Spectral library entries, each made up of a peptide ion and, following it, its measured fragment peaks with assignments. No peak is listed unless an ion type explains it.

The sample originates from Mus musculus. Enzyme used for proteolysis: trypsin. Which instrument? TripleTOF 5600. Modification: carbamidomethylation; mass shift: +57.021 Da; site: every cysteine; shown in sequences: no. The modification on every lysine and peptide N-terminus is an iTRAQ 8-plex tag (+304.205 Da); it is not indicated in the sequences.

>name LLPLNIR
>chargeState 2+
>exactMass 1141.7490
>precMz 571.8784
             MZ  norm. int. [%]      annotation
-----------------------------------------------
        175.117              18              y1
        271.178               5          y2-NH3
        288.202               7              y2
        325.187              23    internal-PLN
        385.223               7          y3-NH3
        390.296              10              a1
        418.290              47              b1
        438.269               8   internal-LPLN
        531.377              16              b2
        595.348               8          y5-NH3
        612.381              52              y5
        708.446               7          y6-NH3
        725.455              39              y6
        741.514               5              b4
        838.551             100          b5-NH3
       1142.748              87               p
$$$$
Conf.: very likely, 95%